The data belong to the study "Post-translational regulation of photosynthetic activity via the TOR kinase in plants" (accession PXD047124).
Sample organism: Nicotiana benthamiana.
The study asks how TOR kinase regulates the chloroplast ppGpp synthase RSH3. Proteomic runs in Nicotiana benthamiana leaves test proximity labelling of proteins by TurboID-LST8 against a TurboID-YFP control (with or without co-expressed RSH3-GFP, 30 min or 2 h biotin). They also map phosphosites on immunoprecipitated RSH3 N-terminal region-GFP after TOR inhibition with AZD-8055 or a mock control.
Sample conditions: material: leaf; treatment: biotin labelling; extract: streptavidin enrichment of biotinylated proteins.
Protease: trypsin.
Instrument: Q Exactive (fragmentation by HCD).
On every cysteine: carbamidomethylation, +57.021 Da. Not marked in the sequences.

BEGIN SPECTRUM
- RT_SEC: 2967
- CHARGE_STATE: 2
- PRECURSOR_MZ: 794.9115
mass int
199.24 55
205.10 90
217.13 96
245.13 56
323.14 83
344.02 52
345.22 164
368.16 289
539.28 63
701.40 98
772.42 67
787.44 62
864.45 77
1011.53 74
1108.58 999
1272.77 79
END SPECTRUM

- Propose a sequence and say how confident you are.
  GFYIPFYAGLDIGR [0.99]

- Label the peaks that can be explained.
  b(2) = 205.10, internal PF-CO = 217.13, internal PF = 245.13, y(3) = 345.22, b(3) = 368.16, y(7) = 701.40, y(8) = 864.45, y(9) = 1011.53, y(10) = 1108.58

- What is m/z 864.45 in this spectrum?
  mz=864.45; ion=y(8); description=the last 8 residues (YAGLDIGR), charge 1+

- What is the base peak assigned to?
  At m/z 1108.58: y(10), corresponding to the last 10 residues (PFYAGLDIGR), charge 1+.

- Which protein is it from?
  Xyloglucan galactosyltransferase KATAMARI1 homolog (LOC104234059, A0A1U7X133, Nicotiana sylvestris), residues 153 to 166.